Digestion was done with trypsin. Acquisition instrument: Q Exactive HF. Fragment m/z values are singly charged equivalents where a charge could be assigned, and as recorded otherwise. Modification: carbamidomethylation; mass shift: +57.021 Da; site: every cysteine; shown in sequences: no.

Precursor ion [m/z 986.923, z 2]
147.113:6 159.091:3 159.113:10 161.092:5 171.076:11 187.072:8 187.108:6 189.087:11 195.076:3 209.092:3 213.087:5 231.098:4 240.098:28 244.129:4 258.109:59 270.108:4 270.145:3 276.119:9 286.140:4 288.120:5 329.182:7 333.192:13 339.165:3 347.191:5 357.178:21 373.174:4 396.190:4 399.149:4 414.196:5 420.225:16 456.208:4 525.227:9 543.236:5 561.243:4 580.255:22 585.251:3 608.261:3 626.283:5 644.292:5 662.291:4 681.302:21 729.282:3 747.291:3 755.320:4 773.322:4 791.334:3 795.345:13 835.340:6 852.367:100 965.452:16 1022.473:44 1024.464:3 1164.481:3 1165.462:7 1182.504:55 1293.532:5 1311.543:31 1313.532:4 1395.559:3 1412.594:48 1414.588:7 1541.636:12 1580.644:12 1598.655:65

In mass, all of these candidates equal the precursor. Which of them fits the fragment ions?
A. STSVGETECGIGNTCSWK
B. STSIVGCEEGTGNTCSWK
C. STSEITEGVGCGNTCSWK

Answer: A
How many b and y ions match? 17 for A, 9 for B and 9 for C.

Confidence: 99%
Ions assigned: 147.113 y1 | 333.192 y2 | 420.225 y3 | 580.255 y4 | 681.302 y5 | 795.345 y6 | 852.367 y7 | 965.452 y8 | 1022.473 y9 | 1182.504 y10 | 1311.543 y11 | 1412.594 y12 | 1541.636 y13 | 1598.655 y14 | 189.087 b2 | 276.119 b3 | 791.334 b8 | 835.340 y7-NH3 | 1293.532 y11-H2O | 1395.559 y12-NH3 | 1580.644 y14-H2O | 171.076 b2-H2O | 258.109 b3-H2O | 357.178 b4-H2O | 414.196 b5-H2O | 543.236 b6-H2O | 644.292 b7-H2O | 161.092 a2 | 159.113 int SV-CO | 187.072 int GE | 187.108 int SV | 213.087 int ET-H2O | 231.098 int ET | 244.129 int SVG | 270.108 int GET-H2O | 286.140 int VGE | 288.120 int GET | 373.174 int SVGE | 159.091 imm(W)